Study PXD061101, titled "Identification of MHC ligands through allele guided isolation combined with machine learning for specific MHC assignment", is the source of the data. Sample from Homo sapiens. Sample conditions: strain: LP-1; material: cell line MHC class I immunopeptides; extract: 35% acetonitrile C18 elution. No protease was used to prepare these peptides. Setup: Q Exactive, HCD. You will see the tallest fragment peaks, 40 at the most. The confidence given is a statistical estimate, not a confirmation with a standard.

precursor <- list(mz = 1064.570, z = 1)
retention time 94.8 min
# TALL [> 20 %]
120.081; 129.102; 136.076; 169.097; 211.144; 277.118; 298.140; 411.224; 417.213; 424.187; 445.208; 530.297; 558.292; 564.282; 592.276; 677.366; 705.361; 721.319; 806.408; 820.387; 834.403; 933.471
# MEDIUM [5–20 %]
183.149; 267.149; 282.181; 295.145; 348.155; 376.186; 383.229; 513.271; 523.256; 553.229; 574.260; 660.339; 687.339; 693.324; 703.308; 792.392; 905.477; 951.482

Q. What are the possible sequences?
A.
  LPAEFFEVL | confident, 99%

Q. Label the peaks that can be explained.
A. immonium F = 120.08, a2 = 183.15, b2 = 211.14, b3 = 282.18, internal PAE = 298.14, internal AEF = 348.16, internal FEV = 376.19, a4 = 383.23, b4 = 411.22, internal EFF = 424.19, internal PAEF = 445.21, internal FFEV = 523.26, a5 = 530.30, internal EFFE = 553.23, b5 = 558.29, internal PAEFF = 592.28, a6 = 677.37, b6 = 705.36, internal PAEFFE = 721.32, a7 = 806.41, b7 = 834.40, a8 = 905.48, b8 = 933.47, y8 = 951.48

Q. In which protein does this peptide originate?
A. Nuclear pore membrane glycoprotein 210 (NUP210, Q8TEM1), residues 392 to 400.

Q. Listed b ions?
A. b2, b3, b4, b5, b6, b7 and b8.

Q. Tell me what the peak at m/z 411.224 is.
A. The ion at m/z 411.224 is b4, corresponding to the first 4 residues (LPAE), charge 1+.